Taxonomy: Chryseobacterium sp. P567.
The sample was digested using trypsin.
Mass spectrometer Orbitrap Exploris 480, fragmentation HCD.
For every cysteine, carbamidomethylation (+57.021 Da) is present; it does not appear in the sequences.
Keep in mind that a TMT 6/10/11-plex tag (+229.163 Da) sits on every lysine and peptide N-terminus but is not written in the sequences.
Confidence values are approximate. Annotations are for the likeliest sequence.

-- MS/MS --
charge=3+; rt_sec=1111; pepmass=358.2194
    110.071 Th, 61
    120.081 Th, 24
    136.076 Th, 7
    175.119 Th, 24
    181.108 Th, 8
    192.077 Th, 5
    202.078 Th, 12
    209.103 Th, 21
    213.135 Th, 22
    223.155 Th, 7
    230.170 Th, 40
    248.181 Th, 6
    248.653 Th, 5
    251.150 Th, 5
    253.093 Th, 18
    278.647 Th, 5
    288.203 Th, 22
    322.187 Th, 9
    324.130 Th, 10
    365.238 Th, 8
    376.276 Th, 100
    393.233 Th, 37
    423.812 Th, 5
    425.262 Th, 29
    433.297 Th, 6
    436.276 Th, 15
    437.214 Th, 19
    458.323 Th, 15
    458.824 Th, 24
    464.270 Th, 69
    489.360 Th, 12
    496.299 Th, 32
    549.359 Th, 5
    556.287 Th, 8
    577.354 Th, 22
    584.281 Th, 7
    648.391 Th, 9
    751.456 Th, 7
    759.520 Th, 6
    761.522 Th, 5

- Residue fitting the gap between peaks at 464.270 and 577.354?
  The match is leucine or isoleucine (L/I): gap 113.084, residue mass 113.084.

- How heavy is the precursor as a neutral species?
  Computed: 1071.636 Da. Method: (m/z − 1.00728) × 3.

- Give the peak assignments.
  y1 175.119 | y2 288.203 | y3 425.262 | y3^2 213.135 | y4 496.299 | y4^2 248.653 | b1 393.233 | b2 464.270 | b3 577.354 | b4 648.391 | a1 365.238 | a2 436.276 | a3 549.359 | internal AH-28 181.108 | internal AH 209.103 | internal HI-28 223.155 | internal HI 251.150 | internal IAH 322.187 | H immonium 110.071 | Y immonium 136.076 | cleaved tag 230.170

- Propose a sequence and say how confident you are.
  YAIAHIR
Confidence: 99%